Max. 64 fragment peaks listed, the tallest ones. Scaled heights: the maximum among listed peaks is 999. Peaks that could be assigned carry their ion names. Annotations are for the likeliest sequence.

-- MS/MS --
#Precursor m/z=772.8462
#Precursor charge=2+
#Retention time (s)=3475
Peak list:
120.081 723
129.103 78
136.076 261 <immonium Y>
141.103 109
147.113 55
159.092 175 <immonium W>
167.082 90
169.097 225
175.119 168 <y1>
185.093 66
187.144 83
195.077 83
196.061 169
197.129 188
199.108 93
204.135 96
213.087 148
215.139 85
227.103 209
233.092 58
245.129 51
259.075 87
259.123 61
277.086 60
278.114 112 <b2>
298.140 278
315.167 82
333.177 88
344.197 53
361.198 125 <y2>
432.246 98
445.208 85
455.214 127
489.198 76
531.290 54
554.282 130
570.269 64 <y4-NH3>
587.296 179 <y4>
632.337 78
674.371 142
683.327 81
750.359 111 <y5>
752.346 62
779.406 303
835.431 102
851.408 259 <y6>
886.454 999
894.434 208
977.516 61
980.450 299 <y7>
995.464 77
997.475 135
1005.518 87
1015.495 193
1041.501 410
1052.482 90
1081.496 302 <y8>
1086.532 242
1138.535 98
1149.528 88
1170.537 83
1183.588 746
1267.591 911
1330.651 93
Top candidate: YNWTETYPEWR
Reliability: secure, 99%
Calculated mass: 1543.6732 Da
Precursor error: +3.0 ppm
Explained intensity: 18%
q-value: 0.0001
From protein: Fibronectin type III domain protein (FUT82_06470, A0A0B7GVV6)
Likely also present: LTFPAEPDLEVEGK (2+, m/z 772.90): 147.113: y1, 204.135: y2, 215.139: b2, 333.177: y3, 432.246: y4, 674.371: y6, 886.454: y8, 1015.495: y9, 1086.532: y10, 1183.588: y11, 1330.651: y12

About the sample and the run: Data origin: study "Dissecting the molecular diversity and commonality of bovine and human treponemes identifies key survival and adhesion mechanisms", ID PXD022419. Experimental condition: organism: Treponema phagedenis; material: cell pellet. The digestion used trypsin. Spectra were acquired on Q Exactive.